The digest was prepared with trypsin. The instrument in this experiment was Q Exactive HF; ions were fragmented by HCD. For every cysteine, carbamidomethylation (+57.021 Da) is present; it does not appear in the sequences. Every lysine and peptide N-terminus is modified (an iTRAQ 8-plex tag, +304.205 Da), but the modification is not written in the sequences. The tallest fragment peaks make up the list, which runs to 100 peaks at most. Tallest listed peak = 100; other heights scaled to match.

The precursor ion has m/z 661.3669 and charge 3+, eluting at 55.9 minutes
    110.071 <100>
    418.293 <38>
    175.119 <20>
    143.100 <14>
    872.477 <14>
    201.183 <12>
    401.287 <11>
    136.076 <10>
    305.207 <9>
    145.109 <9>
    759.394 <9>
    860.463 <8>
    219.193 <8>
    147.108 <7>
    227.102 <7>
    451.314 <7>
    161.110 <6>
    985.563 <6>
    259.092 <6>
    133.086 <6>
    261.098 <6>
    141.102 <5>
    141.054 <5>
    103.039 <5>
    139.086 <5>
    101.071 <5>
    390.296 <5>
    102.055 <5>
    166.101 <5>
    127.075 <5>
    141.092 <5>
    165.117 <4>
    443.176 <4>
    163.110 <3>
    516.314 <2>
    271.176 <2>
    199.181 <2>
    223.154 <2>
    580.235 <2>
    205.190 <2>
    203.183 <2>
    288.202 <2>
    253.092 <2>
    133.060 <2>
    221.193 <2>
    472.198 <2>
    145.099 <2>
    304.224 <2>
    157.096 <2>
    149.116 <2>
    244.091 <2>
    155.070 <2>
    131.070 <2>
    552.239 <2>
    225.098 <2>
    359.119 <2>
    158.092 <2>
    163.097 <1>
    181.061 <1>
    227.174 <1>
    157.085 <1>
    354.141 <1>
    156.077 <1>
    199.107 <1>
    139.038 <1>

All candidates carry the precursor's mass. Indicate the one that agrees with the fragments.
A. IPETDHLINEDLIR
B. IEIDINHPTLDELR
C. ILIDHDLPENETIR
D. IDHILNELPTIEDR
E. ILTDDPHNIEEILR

A
Matching b and y ions: 9 for A, 3 for B, 3 for C, 2 for D and 4 for E.

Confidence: 0.99
Peak assignments: immonium E = 102.055, immonium H = 110.071, y1-NH3+ = 158.092, y1+ = 175.119, internal PE-CO = 199.107, internal LI-CO = 199.181, internal DH-CO = 225.098, internal PE = 227.102, internal LI = 227.174, internal NE = 244.091, internal DH = 253.092, y2-NH3+ = 271.176, y2+ = 288.202, internal TDH = 354.141, internal NED = 359.119, a1+ = 390.296, y3+ = 401.287, b1+ = 418.293, internal PETD = 443.176, internal INED = 472.198, y4+ = 516.314, internal PETDH = 580.235, y6+ = 759.394, b5+ = 860.463, y7+ = 872.477, y8+ = 985.563